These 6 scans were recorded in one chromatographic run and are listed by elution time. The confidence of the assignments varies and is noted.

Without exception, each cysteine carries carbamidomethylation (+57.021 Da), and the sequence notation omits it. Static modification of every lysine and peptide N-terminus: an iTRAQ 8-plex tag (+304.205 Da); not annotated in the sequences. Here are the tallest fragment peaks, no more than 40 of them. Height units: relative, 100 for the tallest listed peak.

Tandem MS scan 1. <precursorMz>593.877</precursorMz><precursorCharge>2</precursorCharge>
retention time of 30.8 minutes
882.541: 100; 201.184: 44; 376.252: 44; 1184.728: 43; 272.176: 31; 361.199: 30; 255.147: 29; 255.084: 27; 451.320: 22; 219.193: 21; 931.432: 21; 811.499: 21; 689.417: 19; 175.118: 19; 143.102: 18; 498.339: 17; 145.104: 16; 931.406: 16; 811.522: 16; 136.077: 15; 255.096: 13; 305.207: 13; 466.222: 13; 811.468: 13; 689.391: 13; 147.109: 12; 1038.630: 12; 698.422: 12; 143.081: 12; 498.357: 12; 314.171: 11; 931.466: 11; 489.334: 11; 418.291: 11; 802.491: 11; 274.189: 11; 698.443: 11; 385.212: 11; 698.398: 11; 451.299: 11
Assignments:
b1 376.252
y2 272.176
y2-NH3 255.147
y7 811.499
b4 689.417
y1 175.118
y4 498.339
y6 698.422
int. IAE 314.171
b2 489.334
b5 802.491
Potential peptides:
* AIAELIPR: 0.50
* AIAEIIPR: 0.50
I/L variants: identical fragment masses.

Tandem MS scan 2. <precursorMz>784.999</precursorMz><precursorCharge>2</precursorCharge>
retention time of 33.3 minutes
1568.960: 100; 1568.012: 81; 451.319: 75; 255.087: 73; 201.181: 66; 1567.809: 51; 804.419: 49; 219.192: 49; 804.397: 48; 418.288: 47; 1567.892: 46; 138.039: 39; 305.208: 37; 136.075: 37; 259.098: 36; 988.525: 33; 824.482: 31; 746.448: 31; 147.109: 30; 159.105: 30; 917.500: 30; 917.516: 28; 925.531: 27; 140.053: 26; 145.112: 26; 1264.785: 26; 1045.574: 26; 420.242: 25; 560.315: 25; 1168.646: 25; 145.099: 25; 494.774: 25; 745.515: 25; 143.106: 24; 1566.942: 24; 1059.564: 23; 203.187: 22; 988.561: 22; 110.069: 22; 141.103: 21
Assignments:
y1 451.319
y4 824.482
y5 925.531
b4 745.515
Potential peptides:
* LILTPFEK: 0.90
Bond coverage: 3 of 7; Residues the ladder does not order: L1-L3, P5-E7

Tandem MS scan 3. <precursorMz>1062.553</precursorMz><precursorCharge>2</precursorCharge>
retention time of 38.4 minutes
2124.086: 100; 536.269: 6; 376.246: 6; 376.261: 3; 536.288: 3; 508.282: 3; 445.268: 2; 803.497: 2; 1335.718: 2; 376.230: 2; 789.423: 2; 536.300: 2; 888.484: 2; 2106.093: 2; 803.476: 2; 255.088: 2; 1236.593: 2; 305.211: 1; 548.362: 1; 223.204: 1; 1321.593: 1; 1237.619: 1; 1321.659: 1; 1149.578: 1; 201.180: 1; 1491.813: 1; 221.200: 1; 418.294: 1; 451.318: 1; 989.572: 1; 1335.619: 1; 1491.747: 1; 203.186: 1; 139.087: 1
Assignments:
parent 2124.086
b1 376.246
b2 536.288
a2 508.282
b5 789.423
b6 888.484
y7 803.476
y11 1236.593
cleaved tag 305.211
b10 1321.593
y10 1149.578
y14 1491.747
Potential peptides:
* ACPGVVSCADIIIMASR: 0.90
Bond coverage: 7 of 16; Residues the ladder does not order: G4-V5, C8-D10, I11-R17

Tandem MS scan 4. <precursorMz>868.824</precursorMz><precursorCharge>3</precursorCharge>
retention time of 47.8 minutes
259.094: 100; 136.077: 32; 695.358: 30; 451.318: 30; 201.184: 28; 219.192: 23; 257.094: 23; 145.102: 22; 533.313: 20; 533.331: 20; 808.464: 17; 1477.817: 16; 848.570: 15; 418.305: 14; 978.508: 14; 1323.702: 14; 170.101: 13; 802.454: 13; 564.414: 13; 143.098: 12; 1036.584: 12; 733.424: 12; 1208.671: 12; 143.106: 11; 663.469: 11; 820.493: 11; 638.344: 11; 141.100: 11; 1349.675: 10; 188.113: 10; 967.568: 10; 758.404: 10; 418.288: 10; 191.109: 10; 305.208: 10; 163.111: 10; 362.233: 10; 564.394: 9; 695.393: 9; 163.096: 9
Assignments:
Y immonium 136.077
b4 695.358
y1 451.318
b5 808.464
y12-H2O 1477.817
b7-H2O 978.508
b10 1323.702
b9 1208.671
y3 663.469
b3 638.344
b1 362.233
y2 564.394
Potential peptides:
* GFEGISTLVDVGGGYGQVLK: 0.90
Bond coverage: 9 of 19; Source protein: O-methyltransferase domain-containing protein (Ahy_B10g106465, A0A444XBJ3); Residues: 196-215; Residues the ladder does not order: F2-E3, S6-V9, V11-Q17

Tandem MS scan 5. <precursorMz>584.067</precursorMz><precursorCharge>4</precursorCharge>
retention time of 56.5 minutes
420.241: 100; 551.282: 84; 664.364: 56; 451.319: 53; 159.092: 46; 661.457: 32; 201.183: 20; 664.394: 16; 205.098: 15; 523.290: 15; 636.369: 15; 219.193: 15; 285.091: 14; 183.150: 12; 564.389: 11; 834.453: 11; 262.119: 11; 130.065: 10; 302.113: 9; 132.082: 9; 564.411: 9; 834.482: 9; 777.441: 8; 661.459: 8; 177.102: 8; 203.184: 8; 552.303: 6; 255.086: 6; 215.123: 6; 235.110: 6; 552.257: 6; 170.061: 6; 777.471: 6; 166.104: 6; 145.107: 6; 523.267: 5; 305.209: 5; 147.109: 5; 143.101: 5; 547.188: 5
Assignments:
b1 420.241
b2 551.282
b3 664.364
y1 451.319
W immonium 159.092
y3 661.457
int. GF 205.098
a2 523.290
a3 636.369
int. GFG 262.119
int. WD 302.113
y2 564.411
b5 834.482
b4 777.441
int. GF-CO 177.102
Potential peptides:
* DMIIGFGAWDFDPLK: 0.99
Bond coverage: 8 of 14; Residues the ladder does not order: F6-D12

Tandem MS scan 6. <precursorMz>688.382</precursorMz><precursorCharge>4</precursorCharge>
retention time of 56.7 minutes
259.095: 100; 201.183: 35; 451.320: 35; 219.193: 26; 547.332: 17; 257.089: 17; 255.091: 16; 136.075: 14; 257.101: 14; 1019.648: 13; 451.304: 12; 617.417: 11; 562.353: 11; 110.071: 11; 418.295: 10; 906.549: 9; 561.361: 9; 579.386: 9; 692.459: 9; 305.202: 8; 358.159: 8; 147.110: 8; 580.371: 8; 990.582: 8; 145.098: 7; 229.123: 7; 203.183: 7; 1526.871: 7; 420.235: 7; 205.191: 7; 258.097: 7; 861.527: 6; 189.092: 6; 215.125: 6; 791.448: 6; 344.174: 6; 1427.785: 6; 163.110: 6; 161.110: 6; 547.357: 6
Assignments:
y1 451.320
b2 547.332
y2-NH3 562.353
H immonium 110.071
b1 418.295
y2 579.386
b11 1526.871
b4 791.448
b10 1427.785
Potential peptides:
* LEPFIADTVHVMNDAITQK: 0.90
Bond coverage: 7 of 18; Source protein: Adenylosuccinate synthetase, chloroplastic (PURA, A0A444ZJY2); Residues: 258-276; Residues the ladder does not order: P3-F4, I5-H10, M12-T17

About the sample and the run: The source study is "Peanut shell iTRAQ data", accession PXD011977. Taxonomy: Arachis hypogaea. Recorded for this sample: run type: fraction series; material: shell; extract: high-pH reversed-phase peptide fraction; itraq channels: mixed treatment conditions. The digestion used trypsin. Instrument of acquisition: TripleTOF 5600.